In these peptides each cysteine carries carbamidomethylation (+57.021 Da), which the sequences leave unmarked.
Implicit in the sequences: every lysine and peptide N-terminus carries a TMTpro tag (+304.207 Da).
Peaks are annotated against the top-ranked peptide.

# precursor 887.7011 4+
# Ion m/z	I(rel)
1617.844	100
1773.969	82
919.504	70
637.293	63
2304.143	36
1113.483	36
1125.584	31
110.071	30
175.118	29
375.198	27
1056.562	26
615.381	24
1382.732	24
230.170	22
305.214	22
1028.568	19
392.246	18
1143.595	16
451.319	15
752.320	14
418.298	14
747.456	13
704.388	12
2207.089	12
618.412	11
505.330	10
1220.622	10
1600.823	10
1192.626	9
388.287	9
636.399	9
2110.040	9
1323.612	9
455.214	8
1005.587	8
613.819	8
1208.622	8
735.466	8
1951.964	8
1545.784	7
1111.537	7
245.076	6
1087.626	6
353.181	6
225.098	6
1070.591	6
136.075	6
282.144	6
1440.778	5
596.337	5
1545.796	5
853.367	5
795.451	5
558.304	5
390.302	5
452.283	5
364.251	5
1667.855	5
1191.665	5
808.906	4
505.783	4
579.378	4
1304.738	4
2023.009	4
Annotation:
175.118  y1
375.198  y3
637.293  y5
752.320  y6
853.367  y7
1113.483  y9
1545.784  y10
1951.964  y14
2023.009  y15
2110.040  y16
2207.089  y17
2304.143  y18
418.298  b1
505.330  b2
618.412  b3
747.456  b4
919.504  b6
1056.562  b7
1143.595  b8
1125.584  b8-H2O
613.819  b9-H2O 2+
390.302  a1
1028.568  a7
225.098  int. HS
282.144  int. PPS
353.181  int. PPSA
110.071  imm(H)
136.075  imm(Y)
305.214  tag ion
Proposed peptide: LSLEGDHSTPPSAYGSVKPYTN(deam)FDAER (0.99)
Mods: deamidation on N22
Theoretical neutral mass: 3546.7764 Da
Precursor error: -0.3 ppm
Share of listed intensity explained: 54%
Cleavages seen: 19 of 26
Protein: Annexin A2 (Anxa2, P07356)
Protein's organism: Mus musculus
Precursor neutral mass: 3546.775 Da
Stretches of unproven order: G5-D6, Y14-V17, P19-Y20, F23-D24, A25-E26

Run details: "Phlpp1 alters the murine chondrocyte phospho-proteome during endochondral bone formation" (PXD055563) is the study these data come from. Biological source: Mus musculus. Sample details: material: chondrocytes; extract: total protein (unenriched); fraction: 02. Proteins were cut into peptides with trypsin. MS instrument: Orbitrap Fusion Lumos.